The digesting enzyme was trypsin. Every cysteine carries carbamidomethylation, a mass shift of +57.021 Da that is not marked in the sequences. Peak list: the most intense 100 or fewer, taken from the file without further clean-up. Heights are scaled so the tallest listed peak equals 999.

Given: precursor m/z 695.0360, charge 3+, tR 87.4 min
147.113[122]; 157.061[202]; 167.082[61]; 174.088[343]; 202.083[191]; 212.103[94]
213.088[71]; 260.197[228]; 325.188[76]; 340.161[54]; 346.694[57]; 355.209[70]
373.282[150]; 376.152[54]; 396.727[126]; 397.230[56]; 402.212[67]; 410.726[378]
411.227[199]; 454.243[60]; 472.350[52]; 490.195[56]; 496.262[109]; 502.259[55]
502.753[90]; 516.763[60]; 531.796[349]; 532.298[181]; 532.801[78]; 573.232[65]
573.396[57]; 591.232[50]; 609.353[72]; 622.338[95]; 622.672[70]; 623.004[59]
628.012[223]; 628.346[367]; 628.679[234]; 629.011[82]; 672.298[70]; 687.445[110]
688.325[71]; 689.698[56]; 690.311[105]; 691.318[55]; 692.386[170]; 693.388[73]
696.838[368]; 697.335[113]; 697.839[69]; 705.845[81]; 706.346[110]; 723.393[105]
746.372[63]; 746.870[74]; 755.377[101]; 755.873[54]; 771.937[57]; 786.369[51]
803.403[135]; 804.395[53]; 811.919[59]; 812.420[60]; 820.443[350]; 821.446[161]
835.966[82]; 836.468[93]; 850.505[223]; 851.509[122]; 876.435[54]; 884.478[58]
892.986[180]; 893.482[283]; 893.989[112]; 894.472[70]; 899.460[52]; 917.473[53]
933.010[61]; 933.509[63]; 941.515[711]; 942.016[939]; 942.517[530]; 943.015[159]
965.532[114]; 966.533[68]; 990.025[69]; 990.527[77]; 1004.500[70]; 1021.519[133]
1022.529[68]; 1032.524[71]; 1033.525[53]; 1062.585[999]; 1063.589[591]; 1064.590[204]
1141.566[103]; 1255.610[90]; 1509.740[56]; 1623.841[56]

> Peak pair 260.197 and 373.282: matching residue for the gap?
The difference is 113.085, which corresponds to leucine or isoleucine (L/I), residue mass 113.084.

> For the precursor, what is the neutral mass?
2082.086 Da; that is (m/z − 1.00728) times 3.

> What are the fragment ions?
y1 +K = 147.113, y2 +I = 260.197, y3 +I = 373.282, y4 +V = 472.350, y5 +T = 573.396, y6 +N = 687.445, y7 +Y = 850.505, y8 +D = 965.532, y9 +P = 1062.585, y9++ = 531.796, y13++ = 771.937, y14++ +Q = 835.966, y15++ +N = 892.986, y16++ +P = 941.515, y16+++ = 628.012, b2 +NS = 202.083, b9 = 1021.519, y15-NH3++ = 884.478, b8-NH3 = 876.435, b9-NH3 = 1004.500, b9-H2O++ = 502.259, b9-NH3++ = 502.753, a2 = 174.088, int PN = 212.103, int PD = 213.088, int PVQ = 325.188, int PNQ = 340.161, int PDY = 376.152, int PDYN = 490.195, int PNQR = 496.262, int PDYNTV = 690.311, int PNQRPV = 692.386, y9++ M+1 = 532.298, y9++ M+2 = 532.801, y16+++ M+1 = 628.346, y16+++ M+2 = 628.679, y16+++ M+3 = 629.011, int PDYNTV M+1 = 691.318, int PNQRPV M+1 = 693.388, y14++ M+1 = 836.468, y7 M+1 = 851.509, y15++ M+1 = 893.482, y15++ M+2 = 893.989, y16++ M+1 = 942.016, y16++ M+2 = 942.517, y16++ M+3 = 943.015, y8 M+1 = 966.533, b9 M+1 = 1022.529, y9 M+1 = 1063.589, y9 M+2 = 1064.590

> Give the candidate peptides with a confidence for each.
NSPNQRPVQPDYNTVIIK
How sure: 99%